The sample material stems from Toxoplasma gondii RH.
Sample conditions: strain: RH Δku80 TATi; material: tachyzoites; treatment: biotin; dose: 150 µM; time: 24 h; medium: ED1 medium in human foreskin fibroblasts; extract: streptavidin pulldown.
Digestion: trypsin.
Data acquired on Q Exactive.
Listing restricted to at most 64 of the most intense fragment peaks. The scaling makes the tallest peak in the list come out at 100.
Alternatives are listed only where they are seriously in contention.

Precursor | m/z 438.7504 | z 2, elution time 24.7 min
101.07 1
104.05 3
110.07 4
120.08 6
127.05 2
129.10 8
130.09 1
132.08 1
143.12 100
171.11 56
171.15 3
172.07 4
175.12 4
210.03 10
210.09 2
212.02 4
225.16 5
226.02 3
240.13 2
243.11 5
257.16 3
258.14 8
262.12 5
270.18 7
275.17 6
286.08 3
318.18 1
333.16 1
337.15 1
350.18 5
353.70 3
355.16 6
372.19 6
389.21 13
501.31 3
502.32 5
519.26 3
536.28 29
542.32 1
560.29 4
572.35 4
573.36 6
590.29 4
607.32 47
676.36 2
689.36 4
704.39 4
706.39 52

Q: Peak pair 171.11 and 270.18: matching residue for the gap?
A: Taking the difference yields 99.07, in agreement with valine (V), residue mass 99.07.

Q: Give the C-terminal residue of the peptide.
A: Residue: lysine (K).

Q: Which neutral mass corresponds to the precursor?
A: It is 875.486 Da, since (m/z − 1.00728) × 2 gives that value.

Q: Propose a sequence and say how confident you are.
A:
- AVVAFNQK [99%]

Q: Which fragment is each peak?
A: {"101.07": "imm(Q)", "120.08": "imm(F)", "129.10": "y1-H2O", "130.09": "y1-NH3", "143.12": "a2", "171.11": "b2", "243.11": "internal NQ", "257.16": "y2-H2O", "258.14": "y2-NH3", "262.12": "internal FN", "270.18": "b3", "275.17": "y2", "318.18": "internal VAF", "333.16": "internal AFN", "353.70": "y6^2", "372.19": "y3-NH3", "389.21": "y3", "519.26": "y4-NH3", "536.28": "y4", "590.29": "y5-NH3", "607.32": "y5", "689.36": "y6-NH3", "706.39": "y6"}

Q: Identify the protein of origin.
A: Ribosomal protein RPS16 (TGVEG_263040, B6KC70), residues 156 to 163; it is shared, with other genes numbering 1.

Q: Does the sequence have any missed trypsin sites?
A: No, none.